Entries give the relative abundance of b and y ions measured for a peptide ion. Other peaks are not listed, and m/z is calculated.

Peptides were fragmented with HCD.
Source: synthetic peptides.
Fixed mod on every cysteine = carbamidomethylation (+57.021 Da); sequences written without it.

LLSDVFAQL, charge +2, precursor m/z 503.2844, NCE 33
132.102|100% = y1
227.175|85% = b2
260.160|40% = y2
314.207|56% = b3
331.198|50% = y3
528.303|40% = b5

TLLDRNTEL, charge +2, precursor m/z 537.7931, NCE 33
132.102|7% = y1
215.139|29% = b2
261.145|1% = y2
328.223|1% = b3
357.201|1% = b6^2
362.192|1% = y3
407.725|2% = b7^2
430.727|1% = y7^2
472.246|1% = b8^2
599.351|1% = b5
632.336|8% = y5
713.394|4% = b6
747.363|29% = y6
814.442|8% = b7
860.447|100% = y7
943.484|12% = b8
973.531|5% = y8

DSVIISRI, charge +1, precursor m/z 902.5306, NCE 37
203.066|14% = b2
288.203|5% = y2
302.135|100% = b3
375.235|12% = y3
415.219|52% = b4
488.319|8% = y4
528.303|6% = b5
601.403|3% = y5
615.335|1% = b6
700.472|2% = y6
771.436|19% = b7
787.504|50% = y7

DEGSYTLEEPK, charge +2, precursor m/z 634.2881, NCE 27
147.113|3% = y1
244.166|38% = y2
245.077|74% = b2
302.098|25% = b3
373.208|10% = y3
389.130|16% = b4
440.227|2% = y7^2
483.743|1% = y8^2
502.251|15% = y4
512.253|1% = y9^2
552.194|2% = b5
576.775|1% = y10^2
615.335|23% = y5
653.241|2% = b6
716.383|56% = y6
766.325|1% = b7
879.446|48% = y7
895.368|2% = b8
966.478|21% = y8
1023.499|100% = y9

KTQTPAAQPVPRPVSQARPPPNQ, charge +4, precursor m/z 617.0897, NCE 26
147.076|21% = y1
230.150|1% = b2
261.119|1% = y2
278.658|1% = b5^2
314.177|5% = b6^2
349.695|12% = b7^2
358.172|1% = y3
358.208|9% = b3
413.725|8% = b8^2
455.225|1% = y4
459.256|6% = b4
462.251|3% = b9^2
547.306|5% = y15^3
552.278|5% = y5
627.346|23% = b6
638.694|21% = b18^3
671.045|3% = b19^3
698.383|22% = b7
722.394|39% = y13^2
736.423|1% = b14^2
771.929|3% = y14^2
773.761|41% = b22^3
779.416|1% = y7
779.752|2% = y22^3
779.939|1% = b15^2
820.455|100% = y15^2
826.442|14% = b8
884.484|1% = y16^2

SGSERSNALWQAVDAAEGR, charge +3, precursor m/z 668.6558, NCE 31
175.119|9% = y1
232.140|13% = y2
361.183|7% = y3
395.178|9% = b8^2
432.220|12% = y4
451.720|5% = b9^2
503.257|31% = y5
544.760|20% = b10^2
551.767|4% = y10^2
608.789|12% = b11^2
618.284|62% = y6
644.307|22% = b12^2
693.842|9% = b13^2
717.353|61% = y7
788.390|73% = y8
789.349|20% = b8
822.392|6% = b16^2
822.416|6% = y15^2
902.433|100% = b9
916.448|33% = y9
1088.512|26% = b10
1102.528|10% = y10

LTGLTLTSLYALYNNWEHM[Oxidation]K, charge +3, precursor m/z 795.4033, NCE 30
147.113|15% = y1
215.139|100% = b2
272.160|71% = b3
294.148|15% = y2
431.207|42% = y3
486.292|23% = b5
746.329|26% = y5
842.893|24% = y13^2
893.417|61% = y14^2
949.959|27% = y15^2
974.415|40% = y7
1000.483|51% = y16^2
1085.536|48% = y18^2
1137.478|50% = y8
1250.562|32% = y9
1321.599|22% = y10
1484.663|32% = y11

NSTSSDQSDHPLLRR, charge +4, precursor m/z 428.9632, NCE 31
175.119|14% = y1
202.082|9% = b2
264.505|4% = y6^3
279.198|1% = y4^2
302.847|1% = y7^3
303.130|1% = b3
327.724|29% = y5^2
331.220|1% = y2
331.858|2% = y8^3
374.544|1% = y9^3
396.254|100% = y6^2
412.886|2% = y10^3
441.897|5% = y11^3
444.304|1% = y3
453.767|9% = y7^2
470.908|3% = y12^3
497.283|33% = y8^2
504.590|1% = y13^3
557.388|1% = y4
561.312|30% = y9^2
618.826|29% = y10^2
654.441|5% = y5
662.342|31% = y11^2
705.858|21% = y12^2
756.382|1% = y13^2
791.500|2% = y6

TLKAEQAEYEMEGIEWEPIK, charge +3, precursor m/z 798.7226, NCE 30
147.113|27% = y1
215.139|12% = b2
260.197|9% = y2
357.250|100% = y3
486.292|20% = y4
543.314|9% = b5
671.372|10% = b6
672.372|37% = y5
742.409|13% = b7
801.414|66% = y6
871.452|32% = b8
914.498|19% = y7
971.520|84% = y8
1100.562|32% = y9
1163.558|36% = b10
1231.603|25% = y10

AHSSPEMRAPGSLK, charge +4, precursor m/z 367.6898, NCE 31
147.113|73% = y1
209.103|100% = b2
240.614|3% = b5^2
251.155|7% = y5^2
260.197|15% = y2
296.135|26% = b3
305.135|2% = b6^2
347.229|7% = y3
362.531|6% = y10^3
364.724|13% = y7^2
383.167|84% = b4
404.250|14% = y4
430.245|95% = y8^2
441.215|6% = b13^3
448.706|7% = b8^2
480.220|5% = b5
484.224|8% = b9^2
494.766|27% = y9^2
501.303|12% = y5
543.292|5% = y10^2